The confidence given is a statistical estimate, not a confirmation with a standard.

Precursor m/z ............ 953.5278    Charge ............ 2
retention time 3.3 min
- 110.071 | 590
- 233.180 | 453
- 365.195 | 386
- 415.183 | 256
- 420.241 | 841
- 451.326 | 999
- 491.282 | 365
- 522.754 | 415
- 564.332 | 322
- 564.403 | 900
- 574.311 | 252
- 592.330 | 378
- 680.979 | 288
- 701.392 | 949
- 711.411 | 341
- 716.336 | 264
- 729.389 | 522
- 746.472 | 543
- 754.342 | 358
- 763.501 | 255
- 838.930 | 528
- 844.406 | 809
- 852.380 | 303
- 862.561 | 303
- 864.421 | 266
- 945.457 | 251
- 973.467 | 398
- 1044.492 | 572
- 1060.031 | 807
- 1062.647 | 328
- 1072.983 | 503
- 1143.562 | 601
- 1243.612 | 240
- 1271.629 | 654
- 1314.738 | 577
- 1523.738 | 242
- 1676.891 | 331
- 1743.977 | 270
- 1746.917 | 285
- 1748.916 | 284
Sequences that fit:
1) (tmtpro)-DATHDEAVQALK(tmtpro)	0.99
Elemental formula: C70[13C]14H138N18[15N]4O27; Mass error: -2.2 ppm; Bond coverage: 11 of 11; From protein: Beta-1-syntrophin (SNTB1, Q13884); Taxon: Homo sapiens; Order not shown by the fragments: none
Ions assigned:
- 110.071 | 590 H immonium
- 233.180 | 453 n/a
- 365.195 | 386 n/a
- 415.183 | 256 int. DEAV
- 420.241 | 841 b1
- 451.326 | 999 y1
- 491.282 | 365 b2
- 522.754 | 415 b7^2+
- 564.332 | 322 a3
- 564.403 | 900 y2
- 574.311 | 252 b3-H2O
- 592.330 | 378 b3
- 680.979 | 288 n/a
- 701.392 | 949 a4
- 711.411 | 341 n/a
- 716.336 | 264 n/a
- 729.389 | 522 b4
- 746.472 | 543 y4-NH3
- 754.342 | 358 n/a
- 763.501 | 255 y4
- 838.930 | 528 n/a
- 844.406 | 809 b5
- 852.380 | 303 n/a
- 862.561 | 303 y5
- 864.421 | 266 n/a
- 945.457 | 251 a6
- 973.467 | 398 b6
- 1044.492 | 572 b7
- 1060.031 | 807 n/a
- 1062.647 | 328 y7
- 1072.983 | 503 n/a
- 1143.562 | 601 b8
- 1243.612 | 240 n/a
- 1271.629 | 654 b9
- 1314.738 | 577 y9
- 1523.738 | 242 n/a
- 1676.891 | 331 n/a
- 1743.977 | 270 n/a
- 1746.917 | 285 n/a
- 1748.916 | 284 n/a

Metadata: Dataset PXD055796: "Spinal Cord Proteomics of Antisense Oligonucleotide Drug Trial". Organism: Homo sapiens. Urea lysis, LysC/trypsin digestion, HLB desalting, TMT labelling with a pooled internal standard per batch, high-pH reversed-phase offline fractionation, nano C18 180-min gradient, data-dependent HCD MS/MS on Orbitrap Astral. Sample conditions: run type: fraction series; material: spinal cord tissue; extract: high-pH reversed-phase peptide fraction; fraction: 55. The peptides result from digestion with trypsin. Mass spectrometer: Orbitrap Astral. Fragmentation method: HCD.